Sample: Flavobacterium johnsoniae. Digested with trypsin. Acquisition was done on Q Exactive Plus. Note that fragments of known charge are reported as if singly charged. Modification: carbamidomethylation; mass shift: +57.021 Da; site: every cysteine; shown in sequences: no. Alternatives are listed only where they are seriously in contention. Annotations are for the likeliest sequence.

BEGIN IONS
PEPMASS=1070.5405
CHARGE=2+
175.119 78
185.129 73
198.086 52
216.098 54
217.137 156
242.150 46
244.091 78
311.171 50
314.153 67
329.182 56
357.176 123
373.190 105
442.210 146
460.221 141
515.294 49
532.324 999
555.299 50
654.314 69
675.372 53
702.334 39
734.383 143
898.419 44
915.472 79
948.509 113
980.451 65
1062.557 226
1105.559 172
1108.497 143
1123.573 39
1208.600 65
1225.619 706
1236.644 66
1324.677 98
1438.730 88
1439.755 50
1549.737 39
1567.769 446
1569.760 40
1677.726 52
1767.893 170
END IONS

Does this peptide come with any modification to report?
No, there is none to report.

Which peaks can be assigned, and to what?
  175.119 y1
  198.086 int QS-H2O
  216.098 int QS
  217.137 a2
  242.150 int IQ
  244.091 int EN
  311.171 int IQS-H2O
  329.182 int IQS
  357.176 int IEN
  373.190 b3
  442.210 b4-H2O
  460.221 b4
  515.294 y4-NH3
  532.324 y4
  555.299 b5-H2O
  734.383 y6
  948.509 y8
  1062.557 y9
  1208.600 y10-NH3
  1225.619 y10
  1324.677 y11
  1438.730 y12
  1567.769 y13
  1767.893 y15

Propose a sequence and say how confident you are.
MIQSIENVYNTISDPFLR
Certainty: 99%

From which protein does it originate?
Tetratricopeptide repeat protein (SAMN05444388_109159, A0A1M5S7X6), residues 190 to 207.

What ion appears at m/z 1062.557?
That's y9 at m/z 1062.557, in other words the last 9 residues (NTISDPFLR), charge 1+.

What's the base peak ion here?
For m/z 532.324, the assignment is y4: the last 4 residues (PFLR), charge 1+.

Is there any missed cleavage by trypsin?
No missed sites.